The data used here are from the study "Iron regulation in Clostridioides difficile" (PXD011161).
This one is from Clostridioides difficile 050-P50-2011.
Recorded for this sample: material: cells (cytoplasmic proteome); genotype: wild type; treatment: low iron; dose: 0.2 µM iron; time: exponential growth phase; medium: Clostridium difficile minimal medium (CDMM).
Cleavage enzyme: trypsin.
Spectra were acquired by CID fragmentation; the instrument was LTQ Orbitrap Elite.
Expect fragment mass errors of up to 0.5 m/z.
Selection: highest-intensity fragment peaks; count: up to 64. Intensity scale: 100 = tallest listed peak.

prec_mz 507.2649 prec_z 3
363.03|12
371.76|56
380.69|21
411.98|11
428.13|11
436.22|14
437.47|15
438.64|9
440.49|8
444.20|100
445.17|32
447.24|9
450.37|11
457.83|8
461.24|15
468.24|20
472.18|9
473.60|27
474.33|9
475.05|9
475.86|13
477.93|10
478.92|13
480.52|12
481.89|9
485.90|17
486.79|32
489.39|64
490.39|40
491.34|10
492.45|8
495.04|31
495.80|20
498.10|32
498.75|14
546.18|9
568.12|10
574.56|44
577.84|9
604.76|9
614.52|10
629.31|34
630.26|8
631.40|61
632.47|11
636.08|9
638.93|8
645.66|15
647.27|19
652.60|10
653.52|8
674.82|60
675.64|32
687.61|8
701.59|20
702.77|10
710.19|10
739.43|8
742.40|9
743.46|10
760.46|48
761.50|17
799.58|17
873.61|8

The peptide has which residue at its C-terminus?
K, lysine.

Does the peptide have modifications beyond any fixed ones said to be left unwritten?
Yes, specifically oxidation on M2.

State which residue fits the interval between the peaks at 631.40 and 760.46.
The gap equals 129.06 and corresponds to glutamate (E), which has a residue mass of 129.04.

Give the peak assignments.
461.24 y(4) | 574.56 y(5) +L | 631.40 y(6) +G | 760.46 y(7) +E | 873.61 y(8) +I | 437.47 y(8)(2+) | 546.18 b(5) | 647.27 b(6) +T | 687.61 b(13)(2+) | 629.31 b(6)-H2O | 447.24 a(4) | 371.76 b(7)-H2O(2+) or y(7)-H2O(2+) | 380.69 y(7)(2+) or b(7)(2+) | 742.40 b(7)-H2O or y(7)-H2O | 632.47 y(6) M+1 | 761.50 y(7) M+1

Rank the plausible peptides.
NM[Oxidation]VNATIEGLNSLK
Match confidence: 0.99

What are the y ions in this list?
y4, y5, y6, y7 and y8.

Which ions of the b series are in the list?
b5, b6 and b13.

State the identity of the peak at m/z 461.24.
Assignment for m/z 461.24: y(4), i.e. the last 4 residues (NSLK), charge 1+.

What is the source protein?
Small ribosomal subunit protein uS5 (rpsE, Q18CH3), residues 138 to 151.